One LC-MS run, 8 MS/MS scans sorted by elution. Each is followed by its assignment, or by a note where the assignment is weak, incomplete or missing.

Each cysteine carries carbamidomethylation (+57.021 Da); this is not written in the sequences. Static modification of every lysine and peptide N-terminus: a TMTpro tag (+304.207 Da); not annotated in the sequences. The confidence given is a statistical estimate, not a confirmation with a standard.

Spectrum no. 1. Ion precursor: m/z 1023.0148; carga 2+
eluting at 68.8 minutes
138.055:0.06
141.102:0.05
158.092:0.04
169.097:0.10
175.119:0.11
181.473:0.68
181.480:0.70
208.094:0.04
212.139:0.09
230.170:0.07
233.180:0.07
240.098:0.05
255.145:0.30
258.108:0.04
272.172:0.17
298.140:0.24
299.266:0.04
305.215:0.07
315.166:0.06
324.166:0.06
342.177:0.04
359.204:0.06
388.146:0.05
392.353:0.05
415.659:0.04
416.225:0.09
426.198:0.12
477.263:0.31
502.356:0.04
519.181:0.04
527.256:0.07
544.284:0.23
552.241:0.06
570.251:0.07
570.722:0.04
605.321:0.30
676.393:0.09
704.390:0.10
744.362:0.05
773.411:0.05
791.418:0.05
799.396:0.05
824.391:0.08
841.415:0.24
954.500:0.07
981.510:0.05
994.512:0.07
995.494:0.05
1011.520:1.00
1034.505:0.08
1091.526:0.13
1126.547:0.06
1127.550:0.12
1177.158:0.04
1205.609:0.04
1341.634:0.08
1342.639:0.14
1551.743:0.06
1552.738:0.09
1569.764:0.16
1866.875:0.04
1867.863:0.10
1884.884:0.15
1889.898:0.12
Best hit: GDQVSQN[Deamidated]GLPAEQGSPR (prob. 0.99)
Formula: C78[13C]7H138N24[15N]2O32
Peak identities: 175.12 y1, 272.17 y2, 359.20 y3, 416.23 y4, 544.28 y5, 744.36 y7, 841.42 y8, 954.50 y9, 1011.52 y10, 1126.55 y11, 1341.63 y13, 477.26 b2, 605.32 b3, 704.39 b4, 791.42 b5, 1034.51 b7, 1091.53 b8, 158.09 y1-NH3, 255.15 y2-NH3, 342.18 y3-NH3, 527.26 y5-NH3, 824.39 y8-NH3, 1551.74 y15-NH3, 773.41 b5-H2O, 676.39 a4, 141.10 internal-PA-CO, 169.10 internal-PA, 240.10 internal-EQ-H2O, 258.11 internal-EQ, 298.14 internal-PAE, 315.17 internal-QVS, 388.15 internal-SQN[Deamidated]G, 426.20 internal-PAEQ, 570.25 internal-PAEQGS, 305.22 tag ion, 1552.74 y15-NH3 isotope

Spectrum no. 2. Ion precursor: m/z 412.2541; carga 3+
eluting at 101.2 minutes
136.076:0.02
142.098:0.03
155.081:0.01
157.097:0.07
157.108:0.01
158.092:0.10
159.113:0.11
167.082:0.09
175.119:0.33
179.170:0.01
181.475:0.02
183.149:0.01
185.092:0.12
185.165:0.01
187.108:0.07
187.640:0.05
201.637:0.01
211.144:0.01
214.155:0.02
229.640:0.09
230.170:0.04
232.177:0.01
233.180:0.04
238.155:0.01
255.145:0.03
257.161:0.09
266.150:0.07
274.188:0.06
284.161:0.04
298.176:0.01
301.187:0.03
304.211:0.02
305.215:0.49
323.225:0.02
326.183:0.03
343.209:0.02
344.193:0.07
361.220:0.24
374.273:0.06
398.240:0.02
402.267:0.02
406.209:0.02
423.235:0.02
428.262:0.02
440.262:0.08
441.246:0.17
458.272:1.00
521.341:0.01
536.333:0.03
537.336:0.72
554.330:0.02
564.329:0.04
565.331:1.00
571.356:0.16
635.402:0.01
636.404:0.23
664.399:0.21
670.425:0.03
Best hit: PYVLPSVR (prob. 0.99)
Formula: C52[13C]7H96N12[15N]2O14
Peak identities: 175.12 y1, 274.19 y2, 361.22 y3, 458.27 y4, 229.64 y4²⁺, 571.36 y5, 670.43 y6, 402.27 b1, 565.33 b2, 664.40 b3, 157.11 y1-H2O, 158.09 y1-NH3, 257.16 y2-NH3, 343.21 y3-H2O, 344.19 y3-NH3, 440.26 y4-H2O, 441.25 y4-NH3, 554.33 y5-NH3, 374.27 a1, 537.34 a2, 636.40 a3, 157.10 internal-PS-CO, 159.11 internal-SV-CO, 167.08 internal-PS-H2O, 183.15 internal-LP-CO, 185.09 internal-PS, 187.11 internal-SV, 211.14 internal-LP, 266.15 internal-PSV-H2O, 284.16 internal-PSV, 298.18 internal-LPS, 136.08 Y immonium, 305.22 tag ion

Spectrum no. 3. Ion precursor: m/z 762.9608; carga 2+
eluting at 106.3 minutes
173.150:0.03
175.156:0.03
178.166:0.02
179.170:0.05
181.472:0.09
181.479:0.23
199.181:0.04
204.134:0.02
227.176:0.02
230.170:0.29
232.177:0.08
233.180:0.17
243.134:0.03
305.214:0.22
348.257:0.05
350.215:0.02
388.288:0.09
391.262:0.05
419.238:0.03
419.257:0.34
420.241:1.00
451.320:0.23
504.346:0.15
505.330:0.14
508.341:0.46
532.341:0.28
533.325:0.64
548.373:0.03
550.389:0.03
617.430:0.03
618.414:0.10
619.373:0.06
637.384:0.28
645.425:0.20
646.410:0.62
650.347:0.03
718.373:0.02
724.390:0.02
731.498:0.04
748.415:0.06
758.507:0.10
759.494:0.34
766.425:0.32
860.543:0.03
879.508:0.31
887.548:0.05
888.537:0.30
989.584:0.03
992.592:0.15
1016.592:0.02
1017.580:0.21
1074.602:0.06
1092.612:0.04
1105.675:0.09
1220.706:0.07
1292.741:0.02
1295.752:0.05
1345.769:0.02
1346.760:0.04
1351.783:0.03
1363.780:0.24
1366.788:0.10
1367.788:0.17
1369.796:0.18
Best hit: N[Deamidated]IILEEGK (prob. 0.99)
Formula: C56[13C]14H119N11[15N]4O21
Peak identities: 451.32 y1, 508.34 y2, 637.38 y3, 766.43 y4, 879.51 y5, 992.59 y6, 1105.68 y7, 420.24 b1, 533.33 b2, 646.41 b3, 759.49 b4, 888.54 b5, 1017.58 b6, 1074.60 b7, 619.37 y3-H2O, 748.42 y4-H2O, 505.33 a2, 618.41 a3, 731.50 a4, 860.54 a5, 989.58 a6, 199.18 internal-II-CO, 227.18 internal-II, 243.13 internal-LE, 305.21 tag ion

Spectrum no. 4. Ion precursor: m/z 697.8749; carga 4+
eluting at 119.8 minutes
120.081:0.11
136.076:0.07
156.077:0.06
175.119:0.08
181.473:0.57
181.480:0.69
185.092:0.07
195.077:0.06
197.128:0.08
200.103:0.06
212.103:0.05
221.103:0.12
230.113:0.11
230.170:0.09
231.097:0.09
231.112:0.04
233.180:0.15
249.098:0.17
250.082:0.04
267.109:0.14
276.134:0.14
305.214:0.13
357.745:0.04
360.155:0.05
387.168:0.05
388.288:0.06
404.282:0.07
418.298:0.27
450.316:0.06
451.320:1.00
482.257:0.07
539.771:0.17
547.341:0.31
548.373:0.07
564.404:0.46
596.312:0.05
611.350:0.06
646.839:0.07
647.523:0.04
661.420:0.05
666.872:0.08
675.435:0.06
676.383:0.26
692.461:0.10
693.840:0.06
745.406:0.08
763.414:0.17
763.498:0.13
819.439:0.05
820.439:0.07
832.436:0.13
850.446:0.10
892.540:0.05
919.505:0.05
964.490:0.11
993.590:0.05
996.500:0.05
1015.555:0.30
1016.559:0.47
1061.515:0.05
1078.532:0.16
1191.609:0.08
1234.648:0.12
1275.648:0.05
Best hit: LEESSNNLTQFQ[Deamidated]TVEAQLK (prob. 0.55); or LEESSNNLTQ[Deamidated]FQTVEAQLK (prob. 0.30)
Peak identities (best match): 451.32 y1, 564.40 y2, 692.46 y3, 763.50 y4, 892.54 y5, 611.35 y8²⁺, 418.30 b1, 547.34 b2, 676.38 b3, 763.41 b4, 850.45 b5, 964.49 b6, 1078.53 b7, 1191.61 b8, 675.44 y3-NH3, 745.41 b4-H2O, 832.44 b5-H2O, 1061.52 b7-NH3, 1275.65 b9-NH3, 200.10 internal-AQ, 212.10 internal-TQ-H2O, 230.11 internal-TQ, 231.10 internal-Q[Deamidated]T, 276.13 internal-QF, 120.08 F immonium, 305.21 tag ion

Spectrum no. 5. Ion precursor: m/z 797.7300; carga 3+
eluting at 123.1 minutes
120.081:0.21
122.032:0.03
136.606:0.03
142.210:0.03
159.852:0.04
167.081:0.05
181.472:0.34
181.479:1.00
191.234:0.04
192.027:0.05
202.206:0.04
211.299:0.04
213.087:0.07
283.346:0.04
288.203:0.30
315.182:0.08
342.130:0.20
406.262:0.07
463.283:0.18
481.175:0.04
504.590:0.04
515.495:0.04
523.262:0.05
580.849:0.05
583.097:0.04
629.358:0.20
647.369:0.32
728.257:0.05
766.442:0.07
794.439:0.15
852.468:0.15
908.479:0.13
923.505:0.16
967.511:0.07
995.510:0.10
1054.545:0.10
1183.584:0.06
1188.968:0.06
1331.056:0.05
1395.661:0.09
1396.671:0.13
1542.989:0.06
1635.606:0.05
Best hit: TGPSFNSPDEMAAQLHDLR as its M+1 isotope (prob. 0.99)
Formula: C96[13C]7H161N27[15N]2O34S
Peak identities: 288.20 y2, 852.47 y7, 923.51 y8, 1054.55 y9, 1183.58 y10, 1395.66 y12, 406.26 b1, 463.28 b2, 647.37 b4, 794.44 b5, 908.48 b6, 995.51 b7, 523.26 y4-NH3, 629.36 b4-H2O, 766.44 a5, 967.51 a7, 213.09 internal-PD, 342.13 internal-PDE, 120.08 F immonium, 1396.67 y12 isotope

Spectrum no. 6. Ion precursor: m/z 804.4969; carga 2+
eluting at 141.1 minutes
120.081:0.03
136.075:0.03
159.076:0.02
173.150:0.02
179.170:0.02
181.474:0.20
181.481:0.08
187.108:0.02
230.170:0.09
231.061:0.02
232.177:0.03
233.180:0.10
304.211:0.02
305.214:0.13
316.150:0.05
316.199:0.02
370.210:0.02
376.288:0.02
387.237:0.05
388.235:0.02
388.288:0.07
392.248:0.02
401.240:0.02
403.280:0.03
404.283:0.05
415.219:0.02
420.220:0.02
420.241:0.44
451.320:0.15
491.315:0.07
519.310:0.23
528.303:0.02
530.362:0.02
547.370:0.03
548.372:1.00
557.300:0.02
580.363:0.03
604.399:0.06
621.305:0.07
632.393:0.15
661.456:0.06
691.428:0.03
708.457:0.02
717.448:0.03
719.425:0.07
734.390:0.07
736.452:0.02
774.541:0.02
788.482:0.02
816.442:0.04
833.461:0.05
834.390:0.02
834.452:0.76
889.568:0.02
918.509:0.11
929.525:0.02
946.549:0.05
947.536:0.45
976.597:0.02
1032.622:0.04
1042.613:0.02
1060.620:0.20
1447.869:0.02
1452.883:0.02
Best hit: DVLSN[Deamidated]LIPK (prob. 0.99)
Formula: C61[13C]14H128N12[15N]4O21
Peak identities: 451.32 y1, 548.37 y2, 661.46 y3, 774.54 y4, 889.57 y5, 976.60 y6, 420.24 b1, 519.31 b2, 632.39 b3, 719.43 b4, 834.45 b5, 947.54 b6, 1060.62 b7, 530.36 y2-H2O, 816.44 b5-H2O, 929.53 b6-H2O, 1042.61 b7-H2O, 392.25 a1, 491.32 a2, 604.40 a3, 691.43 a4, 1032.62 a7, 316.15 internal-LSN[Deamidated], 415.22 internal-VLSN[Deamidated], 305.21 tag ion

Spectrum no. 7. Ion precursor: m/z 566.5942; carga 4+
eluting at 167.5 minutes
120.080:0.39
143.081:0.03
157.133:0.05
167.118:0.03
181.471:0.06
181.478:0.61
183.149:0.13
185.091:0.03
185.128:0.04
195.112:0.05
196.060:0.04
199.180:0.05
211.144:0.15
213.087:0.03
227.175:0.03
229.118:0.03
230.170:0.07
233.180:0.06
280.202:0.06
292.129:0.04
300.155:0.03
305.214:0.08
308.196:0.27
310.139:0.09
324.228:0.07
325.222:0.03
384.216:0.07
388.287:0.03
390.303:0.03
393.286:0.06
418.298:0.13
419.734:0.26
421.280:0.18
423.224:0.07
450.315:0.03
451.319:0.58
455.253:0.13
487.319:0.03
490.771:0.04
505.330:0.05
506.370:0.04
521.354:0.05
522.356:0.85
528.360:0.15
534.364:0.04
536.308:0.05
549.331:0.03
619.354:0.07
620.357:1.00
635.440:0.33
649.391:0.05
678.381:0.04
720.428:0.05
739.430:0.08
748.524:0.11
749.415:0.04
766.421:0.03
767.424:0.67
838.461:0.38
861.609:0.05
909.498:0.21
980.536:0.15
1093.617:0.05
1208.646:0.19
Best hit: LSDFAAALDPPLLIAK (prob. 0.99)
Formula: C94[13C]14H177N19[15N]4O28
Peak identities: 451.32 y1, 522.36 y2, 635.44 y3, 748.52 y4, 861.61 y5, 528.36 y7²⁺, 418.30 b1, 505.33 b2, 620.36 b3, 767.42 b4, 838.46 b5, 909.50 b6, 980.54 b7, 1093.62 b8, 1208.65 b9, 487.32 b2-H2O, 749.42 b4-H2O, 390.30 a1, 739.43 a4, 143.08 internal-AA, 157.13 internal-AL-CO, 167.12 internal-PP-CO, 183.15 internal-PL-CO, 185.09 internal-DP-CO, 185.13 internal-AL, 195.11 internal-PP, 199.18 internal-LL-CO, 211.14 internal-PL, 213.09 internal-DP, 227.18 internal-LL, 229.12 internal-LD, 300.16 internal-ALD, 308.20 internal-PPL, 310.14 internal-DPP, 324.23 internal-PLL, 421.28 internal-PPLL, 423.22 internal-LDPP, 534.36 internal-PPLLI, 120.08 F immonium, 305.21 tag ion

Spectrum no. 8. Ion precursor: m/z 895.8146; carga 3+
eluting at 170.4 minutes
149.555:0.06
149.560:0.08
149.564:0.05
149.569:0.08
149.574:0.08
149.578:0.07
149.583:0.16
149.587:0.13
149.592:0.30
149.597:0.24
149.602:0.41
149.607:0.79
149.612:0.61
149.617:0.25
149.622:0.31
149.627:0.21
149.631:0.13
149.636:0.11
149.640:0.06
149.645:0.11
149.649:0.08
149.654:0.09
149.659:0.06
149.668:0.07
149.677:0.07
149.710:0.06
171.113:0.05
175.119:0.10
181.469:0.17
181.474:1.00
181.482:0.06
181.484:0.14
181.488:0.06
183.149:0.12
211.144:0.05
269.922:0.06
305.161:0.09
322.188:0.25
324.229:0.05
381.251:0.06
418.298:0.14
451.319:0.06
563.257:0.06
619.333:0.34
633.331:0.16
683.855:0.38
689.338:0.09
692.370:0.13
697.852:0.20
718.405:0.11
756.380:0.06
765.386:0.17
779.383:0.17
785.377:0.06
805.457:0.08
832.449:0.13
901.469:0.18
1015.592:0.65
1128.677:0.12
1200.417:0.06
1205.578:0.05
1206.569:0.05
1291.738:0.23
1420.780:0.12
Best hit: IANDNS[Dehydrated]LNHEYLPILGLAEFR (prob. 0.85)
Formula: C116[13C]7H190N30[15N]2O35
Peak identities: 175.12 y1, 322.19 y2, 692.37 y6, 805.46 y7, 1015.59 y9, 1128.68 y10, 1291.74 y11, 1420.78 y12, 418.30 b1, 718.41 b4, 832.45 b5, 901.47 b6, 633.33 b9²⁺, 697.85 b10²⁺, 779.38 b11²⁺, 305.16 y2-NH3, 689.34 b10-NH3²⁺, 324.23 internal-LPI, 381.25 internal-PILG

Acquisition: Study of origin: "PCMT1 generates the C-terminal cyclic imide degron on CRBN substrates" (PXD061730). Organisms in this study: Homo sapiens and Mus musculus. Protease: trypsin. Instrument: Orbitrap Eclipse (fragmentation by HCD).